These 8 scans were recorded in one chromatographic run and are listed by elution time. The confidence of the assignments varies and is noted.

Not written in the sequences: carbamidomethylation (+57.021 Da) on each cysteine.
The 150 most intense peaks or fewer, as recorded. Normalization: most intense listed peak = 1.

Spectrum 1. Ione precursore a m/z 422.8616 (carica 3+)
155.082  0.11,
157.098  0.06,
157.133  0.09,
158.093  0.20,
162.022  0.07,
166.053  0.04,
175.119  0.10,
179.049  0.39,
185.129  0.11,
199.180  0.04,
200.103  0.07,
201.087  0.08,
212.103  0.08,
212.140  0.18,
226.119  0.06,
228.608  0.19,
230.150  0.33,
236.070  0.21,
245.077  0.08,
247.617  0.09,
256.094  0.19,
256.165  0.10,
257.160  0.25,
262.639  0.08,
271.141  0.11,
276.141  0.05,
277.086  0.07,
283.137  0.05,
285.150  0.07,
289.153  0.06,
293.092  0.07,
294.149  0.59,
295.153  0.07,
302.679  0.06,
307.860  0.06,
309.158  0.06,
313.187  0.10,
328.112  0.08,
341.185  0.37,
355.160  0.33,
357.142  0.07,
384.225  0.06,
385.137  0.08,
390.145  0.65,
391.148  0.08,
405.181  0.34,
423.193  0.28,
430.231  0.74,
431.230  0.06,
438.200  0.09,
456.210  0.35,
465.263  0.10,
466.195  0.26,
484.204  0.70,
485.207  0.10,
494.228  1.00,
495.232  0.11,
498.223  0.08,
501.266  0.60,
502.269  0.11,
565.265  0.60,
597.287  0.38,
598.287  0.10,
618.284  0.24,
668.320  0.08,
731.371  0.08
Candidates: no confident match

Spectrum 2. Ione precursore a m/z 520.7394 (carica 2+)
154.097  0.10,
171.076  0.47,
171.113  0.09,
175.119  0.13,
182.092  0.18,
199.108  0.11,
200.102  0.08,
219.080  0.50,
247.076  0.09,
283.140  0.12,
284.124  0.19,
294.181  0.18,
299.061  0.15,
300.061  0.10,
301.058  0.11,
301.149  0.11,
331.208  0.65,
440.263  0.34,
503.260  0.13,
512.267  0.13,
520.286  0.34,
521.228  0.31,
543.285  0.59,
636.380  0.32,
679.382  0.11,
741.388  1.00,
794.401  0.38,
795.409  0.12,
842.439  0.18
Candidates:
- DMDKEQFK, probability 0.55
Peak identities: y2 +FK = 294.18; y5 +KEQ = 679.38; y6 +D = 794.40; b2 +DM = 247.08; a2 = 219.08; y6 13C = 795.41
Looks chimeric with: QATPTPDGVR [z=2] - y1 = 175.12; b2 = 200.10; b3 = 301.15; y3 = 331.21; y5 = 543.29; y7 = 741.39; y8 = 842.44

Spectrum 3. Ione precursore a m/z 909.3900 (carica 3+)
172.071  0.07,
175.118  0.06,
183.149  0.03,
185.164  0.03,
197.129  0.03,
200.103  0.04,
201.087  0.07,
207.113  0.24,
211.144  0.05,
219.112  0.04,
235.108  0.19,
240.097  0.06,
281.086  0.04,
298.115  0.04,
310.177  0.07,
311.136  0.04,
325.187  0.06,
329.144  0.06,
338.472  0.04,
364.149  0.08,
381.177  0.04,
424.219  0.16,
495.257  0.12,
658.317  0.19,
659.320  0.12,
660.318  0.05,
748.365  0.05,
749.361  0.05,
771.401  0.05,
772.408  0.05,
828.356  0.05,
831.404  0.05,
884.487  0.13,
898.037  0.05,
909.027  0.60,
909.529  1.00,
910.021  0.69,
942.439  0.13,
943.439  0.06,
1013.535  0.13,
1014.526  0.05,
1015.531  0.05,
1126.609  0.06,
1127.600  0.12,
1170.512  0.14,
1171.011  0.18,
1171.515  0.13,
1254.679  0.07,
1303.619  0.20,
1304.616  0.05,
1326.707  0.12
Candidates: unidentified
A peptide near this m/z would explain some peaks: YAEQAQLELIYANYK [z=2] - b2 = 235.11; y2 = 310.18; b3 = 364.15; y3 = 424.22; y4 = 495.26; y5 = 658.32; y6 = 771.40; y7 = 884.49; y8 = 1013.54; y9 = 1126.61; y10 = 1254.68

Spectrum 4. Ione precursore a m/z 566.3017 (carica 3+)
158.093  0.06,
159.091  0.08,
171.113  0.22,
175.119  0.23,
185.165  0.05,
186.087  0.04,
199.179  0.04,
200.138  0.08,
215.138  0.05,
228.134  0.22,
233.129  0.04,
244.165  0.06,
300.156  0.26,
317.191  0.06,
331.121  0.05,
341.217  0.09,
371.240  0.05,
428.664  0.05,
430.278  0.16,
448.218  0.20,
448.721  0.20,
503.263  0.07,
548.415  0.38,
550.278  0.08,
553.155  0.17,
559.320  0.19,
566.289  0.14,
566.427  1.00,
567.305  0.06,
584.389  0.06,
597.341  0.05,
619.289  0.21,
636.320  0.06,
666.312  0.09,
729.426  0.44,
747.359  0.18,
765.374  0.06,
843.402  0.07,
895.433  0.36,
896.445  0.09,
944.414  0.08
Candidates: unidentified

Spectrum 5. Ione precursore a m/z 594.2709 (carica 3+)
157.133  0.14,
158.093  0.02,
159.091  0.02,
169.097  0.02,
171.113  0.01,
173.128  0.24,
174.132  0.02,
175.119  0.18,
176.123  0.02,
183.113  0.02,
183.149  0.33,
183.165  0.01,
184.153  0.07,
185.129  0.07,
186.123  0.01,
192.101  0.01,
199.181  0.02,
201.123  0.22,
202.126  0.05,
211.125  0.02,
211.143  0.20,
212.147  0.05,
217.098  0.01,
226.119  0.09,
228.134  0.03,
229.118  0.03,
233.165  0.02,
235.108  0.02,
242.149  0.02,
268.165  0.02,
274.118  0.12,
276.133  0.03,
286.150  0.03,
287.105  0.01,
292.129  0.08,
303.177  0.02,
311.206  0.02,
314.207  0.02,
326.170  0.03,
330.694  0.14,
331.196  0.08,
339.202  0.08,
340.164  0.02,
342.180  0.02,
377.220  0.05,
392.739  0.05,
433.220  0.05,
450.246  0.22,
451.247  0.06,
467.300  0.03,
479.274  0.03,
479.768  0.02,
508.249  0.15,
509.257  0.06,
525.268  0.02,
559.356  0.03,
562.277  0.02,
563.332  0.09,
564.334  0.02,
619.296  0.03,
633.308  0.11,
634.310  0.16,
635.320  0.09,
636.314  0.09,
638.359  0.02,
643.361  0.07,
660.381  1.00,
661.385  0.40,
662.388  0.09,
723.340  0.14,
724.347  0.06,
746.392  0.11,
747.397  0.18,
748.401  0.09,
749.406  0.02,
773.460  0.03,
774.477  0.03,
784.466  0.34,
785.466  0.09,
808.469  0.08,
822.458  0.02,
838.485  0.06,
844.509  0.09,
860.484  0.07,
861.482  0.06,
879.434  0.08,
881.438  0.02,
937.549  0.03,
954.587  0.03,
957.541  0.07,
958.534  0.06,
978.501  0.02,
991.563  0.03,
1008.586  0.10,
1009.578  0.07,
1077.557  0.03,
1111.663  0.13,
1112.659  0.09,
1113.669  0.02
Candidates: unknown

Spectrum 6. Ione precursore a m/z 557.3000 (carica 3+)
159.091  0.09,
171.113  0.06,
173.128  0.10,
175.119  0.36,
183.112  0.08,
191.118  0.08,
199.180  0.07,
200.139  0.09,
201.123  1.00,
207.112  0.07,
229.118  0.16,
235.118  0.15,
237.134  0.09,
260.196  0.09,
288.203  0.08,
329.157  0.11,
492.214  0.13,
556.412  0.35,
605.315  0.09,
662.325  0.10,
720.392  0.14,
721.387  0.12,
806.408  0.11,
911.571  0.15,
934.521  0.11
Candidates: unknown

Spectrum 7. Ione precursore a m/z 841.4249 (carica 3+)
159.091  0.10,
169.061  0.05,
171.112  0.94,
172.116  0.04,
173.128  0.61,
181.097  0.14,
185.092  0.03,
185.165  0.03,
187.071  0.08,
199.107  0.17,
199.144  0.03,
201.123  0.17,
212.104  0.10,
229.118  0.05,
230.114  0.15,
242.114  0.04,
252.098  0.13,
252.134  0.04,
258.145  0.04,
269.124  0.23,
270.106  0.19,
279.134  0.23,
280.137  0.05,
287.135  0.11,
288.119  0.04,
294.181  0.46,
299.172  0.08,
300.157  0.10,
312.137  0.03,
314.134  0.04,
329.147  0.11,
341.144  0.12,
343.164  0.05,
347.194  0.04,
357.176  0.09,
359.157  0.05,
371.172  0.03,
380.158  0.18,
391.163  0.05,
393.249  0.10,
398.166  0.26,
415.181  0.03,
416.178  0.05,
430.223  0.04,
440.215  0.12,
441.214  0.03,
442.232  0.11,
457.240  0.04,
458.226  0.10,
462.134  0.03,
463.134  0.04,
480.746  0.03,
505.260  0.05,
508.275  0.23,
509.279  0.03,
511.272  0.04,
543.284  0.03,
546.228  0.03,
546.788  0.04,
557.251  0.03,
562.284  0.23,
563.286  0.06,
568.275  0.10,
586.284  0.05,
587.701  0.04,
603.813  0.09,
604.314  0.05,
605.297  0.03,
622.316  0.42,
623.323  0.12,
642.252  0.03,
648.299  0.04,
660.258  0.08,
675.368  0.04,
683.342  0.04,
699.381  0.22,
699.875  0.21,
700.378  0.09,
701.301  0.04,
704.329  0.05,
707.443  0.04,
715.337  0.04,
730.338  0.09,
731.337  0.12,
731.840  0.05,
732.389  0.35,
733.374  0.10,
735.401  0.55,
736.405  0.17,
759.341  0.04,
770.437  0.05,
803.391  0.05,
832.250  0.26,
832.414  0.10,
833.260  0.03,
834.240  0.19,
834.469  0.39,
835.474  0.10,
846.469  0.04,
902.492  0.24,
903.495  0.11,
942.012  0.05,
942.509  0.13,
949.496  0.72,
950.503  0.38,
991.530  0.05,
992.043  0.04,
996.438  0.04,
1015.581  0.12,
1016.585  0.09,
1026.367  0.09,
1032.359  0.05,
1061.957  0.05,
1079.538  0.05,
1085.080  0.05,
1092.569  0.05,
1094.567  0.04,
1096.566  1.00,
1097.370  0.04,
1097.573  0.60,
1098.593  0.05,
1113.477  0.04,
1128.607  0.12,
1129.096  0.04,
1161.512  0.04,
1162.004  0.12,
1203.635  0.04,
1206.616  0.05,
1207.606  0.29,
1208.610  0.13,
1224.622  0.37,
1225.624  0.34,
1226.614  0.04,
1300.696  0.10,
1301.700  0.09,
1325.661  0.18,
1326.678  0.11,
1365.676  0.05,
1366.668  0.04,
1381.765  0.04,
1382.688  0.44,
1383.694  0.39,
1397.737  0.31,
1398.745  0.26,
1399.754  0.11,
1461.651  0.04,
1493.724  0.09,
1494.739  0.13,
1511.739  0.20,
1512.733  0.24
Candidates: no confident match
A peptide near this m/z would explain some peaks: AVEGTQFDVLNDVFK [z=2] - b2 = 171.11; y2 = 294.18; b3 = 300.16; b4 = 357.18; y3 = 393.25; b5 = 458.23; y4 = 508.28; b6 = 586.28; y5 = 622.32; y6 = 735.40; y7 = 834.47; y8 = 949.50; y9 = 1096.57; y10 = 1224.62; y12 = 1382.69; y13 = 1511.74

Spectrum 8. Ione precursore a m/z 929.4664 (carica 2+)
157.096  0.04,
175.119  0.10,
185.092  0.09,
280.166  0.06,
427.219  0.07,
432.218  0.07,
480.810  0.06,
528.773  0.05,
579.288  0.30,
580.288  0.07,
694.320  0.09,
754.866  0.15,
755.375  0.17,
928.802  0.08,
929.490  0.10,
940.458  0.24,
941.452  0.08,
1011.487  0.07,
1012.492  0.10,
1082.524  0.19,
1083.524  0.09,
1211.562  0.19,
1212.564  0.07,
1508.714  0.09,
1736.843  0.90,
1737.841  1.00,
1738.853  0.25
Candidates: not identified

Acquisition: Sample: Pseudomonas aeruginosa PAO1. The sample: material: cells; medium: M9 minimal medium; time: 16 h (mid-log phase). Peptides were generated by digestion with trypsin. The mass spectrometer was Q Exactive.